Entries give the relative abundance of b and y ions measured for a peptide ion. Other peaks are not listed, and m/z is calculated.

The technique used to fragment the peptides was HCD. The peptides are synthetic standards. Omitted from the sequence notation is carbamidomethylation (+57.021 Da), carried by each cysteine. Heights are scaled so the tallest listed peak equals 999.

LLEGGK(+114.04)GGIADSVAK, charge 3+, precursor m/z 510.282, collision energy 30
147.113 170 y1
218.150 240 y2
227.175 480 b2
317.218 50 y3
356.218 30 b3
404.250 190 y4
470.261 40 b5
519.277 230 y5
530.293 230 y10++
558.804 150 y11++
587.315 340 y12++
590.314 689 y6
651.836 340 y13++
703.398 100 y7
708.378 290 y14++
760.420 290 y8
817.441 999 y9
826.442 50 b8
1173.622 30 y12

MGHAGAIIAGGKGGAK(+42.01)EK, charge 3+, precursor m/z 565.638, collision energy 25
147.113 122 y1
326.128 317 b3
376.200 73 b8++
397.165 268 b4
411.718 98 b9++
437.243 512 y9++
472.762 536 y10++
529.304 195 y11++
631.341 829 y6
638.308 634 b7
649.875 878 y14++
685.394 999 y15++
751.392 292 b8
774.901 73 b17++
782.434 366 y17++
816.457 73 y8
822.429 219 b9
873.479 560 y9
944.516 366 y10

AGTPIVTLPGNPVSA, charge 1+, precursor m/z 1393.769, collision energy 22
373.208 20 y4
539.319 20 b6
640.366 30 b7
641.325 999 y7
753.451 220 b8
754.409 140 y8
850.503 20 b9
855.457 130 y9
907.525 20 b10
954.525 50 y10
1021.568 290 b11
1164.662 80 y12
1217.689 90 b13
1304.721 50 b14

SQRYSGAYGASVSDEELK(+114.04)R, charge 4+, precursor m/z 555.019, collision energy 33
175.119 140 y1
216.098 160 b2
340.162 30 b6++
372.199 40 b3
375.680 40 b7++
417.257 210 y2
452.230 20 y6++
457.212 40 b8++
485.723 50 b9++
495.746 160 y7++
521.241 40 b10++
530.341 310 y3
535.262 60 b4
545.280 60 y8++
588.796 70 y9++
622.294 50 b5
624.315 40 y10++
652.826 70 y11++
659.383 270 y4
679.316 250 b6
734.357 40 y12++
750.353 999 b7
788.426 280 y5
903.453 290 y6
913.416 140 b8
970.438 110 b9
990.485 919 y7
1041.475 50 b10
1089.553 80 y8
1128.507 40 b11
1176.585 70 y9

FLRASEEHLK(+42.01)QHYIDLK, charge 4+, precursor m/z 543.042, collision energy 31
147.113 180 y1
260.197 370 y2
375.224 20 y3
485.741 100 b8++
488.308 40 y4
489.265 30 y11+++
506.932 110 b12+++
542.283 30 b9++
543.801 30 y8++
561.286 120 b13+++
598.981 30 b14+++
600.343 50 y9++
627.336 80 b10++
637.323 999 b15+++
651.371 50 y5
668.872 30 y10++
674.697 10 y16+++
675.018 10 b16+++
691.365 140 b11++
704.373 100 b6
759.894 190 b12++
788.430 10 y6
833.415 100 b7
841.431 30 y13++
955.481 40 b15++
970.474 30 b8

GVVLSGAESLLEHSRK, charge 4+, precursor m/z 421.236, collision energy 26
147.113 50 y1
157.097 120 b2
256.166 100 b3
328.677 30 y5++
385.219 240 y6++
390.246 110 y3
441.761 90 y7++
476.260 20 y13+++
485.277 549 y8++
513.303 60 b6
527.305 90 y4
549.799 300 y9++
585.317 110 y10++
613.828 220 y11++
656.347 130 y5
657.344 999 y12++
713.886 170 y13++
769.432 80 y6
969.548 20 y8

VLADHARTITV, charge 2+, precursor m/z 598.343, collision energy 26
118.086 90 y1
213.160 400 b2
219.134 390 y2
399.235 280 y7++
432.738 220 b8++
456.749 280 y8++
489.280 420 b9++
492.267 759 y9++
539.804 999 b10++
548.809 619 y10++
660.404 360 y6
797.463 240 y7
912.490 270 y8
977.553 220 b9
983.527 759 y9

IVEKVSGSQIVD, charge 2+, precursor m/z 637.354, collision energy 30
134.045 60 y1
213.160 330 b2
233.113 480 y2
342.202 30 b3
346.197 30 y3
357.213 30 b7++
464.759 340 b9++
470.297 30 b4
521.301 80 b10++
569.366 90 b5
656.398 60 b6
713.419 30 b7
800.451 80 b8
928.510 999 b9
1041.594 450 b10
1061.547 110 y10